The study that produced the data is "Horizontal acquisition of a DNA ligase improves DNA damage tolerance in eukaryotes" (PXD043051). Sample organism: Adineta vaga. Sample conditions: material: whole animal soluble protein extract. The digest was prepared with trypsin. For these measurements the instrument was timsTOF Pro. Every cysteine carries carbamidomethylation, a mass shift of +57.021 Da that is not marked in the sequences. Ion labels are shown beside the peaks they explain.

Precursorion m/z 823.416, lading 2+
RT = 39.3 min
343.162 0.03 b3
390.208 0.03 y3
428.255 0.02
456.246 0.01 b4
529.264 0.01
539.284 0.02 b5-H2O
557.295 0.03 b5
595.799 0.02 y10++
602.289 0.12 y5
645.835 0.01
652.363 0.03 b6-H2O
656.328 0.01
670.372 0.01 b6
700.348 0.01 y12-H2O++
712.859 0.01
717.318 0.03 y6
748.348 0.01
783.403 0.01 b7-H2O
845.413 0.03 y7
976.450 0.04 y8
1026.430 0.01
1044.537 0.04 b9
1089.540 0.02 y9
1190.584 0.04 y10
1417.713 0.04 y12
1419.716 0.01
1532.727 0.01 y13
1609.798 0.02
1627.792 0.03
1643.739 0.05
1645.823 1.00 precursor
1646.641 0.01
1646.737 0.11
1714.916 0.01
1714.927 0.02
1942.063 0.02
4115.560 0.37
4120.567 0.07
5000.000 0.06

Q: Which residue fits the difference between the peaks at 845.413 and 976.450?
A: The spacing of 131.037 matches methionine (M), whose residue mass is 131.040.

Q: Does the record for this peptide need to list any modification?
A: No modifications to list.

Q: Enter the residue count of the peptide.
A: Residue count: 14.

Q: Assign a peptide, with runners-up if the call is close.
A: IDNITLMKDPDTNR
Probability correct: 99%

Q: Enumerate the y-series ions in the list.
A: y3, y5, y6, y7, y8, y9, y10, y12 and y13.

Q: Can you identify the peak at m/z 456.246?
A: The peak at m/z 456.246 comes from b4, that is, the first 4 residues (IDNI), charge 1+.